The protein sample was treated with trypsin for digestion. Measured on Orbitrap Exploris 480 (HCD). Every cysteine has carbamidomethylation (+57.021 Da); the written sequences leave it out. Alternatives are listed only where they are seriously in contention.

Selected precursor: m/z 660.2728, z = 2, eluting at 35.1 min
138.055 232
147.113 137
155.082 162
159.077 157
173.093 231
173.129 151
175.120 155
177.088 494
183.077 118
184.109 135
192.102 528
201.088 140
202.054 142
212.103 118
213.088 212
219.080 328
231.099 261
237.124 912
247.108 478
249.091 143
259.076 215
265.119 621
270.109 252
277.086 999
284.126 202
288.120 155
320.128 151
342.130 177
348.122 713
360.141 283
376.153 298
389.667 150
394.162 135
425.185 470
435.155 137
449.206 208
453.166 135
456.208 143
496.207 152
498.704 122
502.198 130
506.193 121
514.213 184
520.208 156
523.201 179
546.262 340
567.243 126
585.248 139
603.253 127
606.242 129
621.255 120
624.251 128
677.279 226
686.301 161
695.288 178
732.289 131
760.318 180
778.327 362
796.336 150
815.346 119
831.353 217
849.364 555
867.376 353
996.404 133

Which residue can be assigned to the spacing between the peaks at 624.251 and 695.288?
The residue matching the gap of 71.037 is alanine (A), residue mass 71.037.

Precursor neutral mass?
1318.531 Da [(m/z − 1.00728) × 2].

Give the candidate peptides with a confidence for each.
YTEETATAM(ox)EAS
Posterior probability: 99%

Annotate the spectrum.
| m/z | ion |
|---|---|
| 177.088 | y2 +AS |
| 453.166 | y4 +M(ox)E |
| 265.119 | b2 +YT |
| 394.162 | b3 +E |
| 523.201 | b4 +E |
| 624.251 | b5 +T |
| 695.288 | b6 +A |
| 796.336 | b7 +T |
| 867.376 | b8 +A |
| 159.077 | y2-H2O |
| 288.120 | y3-H2O |
| 435.155 | y4-H2O |
| 506.193 | y5-H2O |
| 247.108 | b2-H2O |
| 376.153 | b3-H2O |
| 606.242 | b5-H2O |
| 677.279 | b6-H2O |
| 778.327 | b7-H2O |
| 849.364 | b8-H2O |
| 996.404 | b9-H2O |
| 237.124 | a2 |
| 320.128 | internal TAM(ox) |
| 342.130 | internal TEE-H2O |
| 348.122 | internal AM(ox)E |
| 360.141 | internal TEE |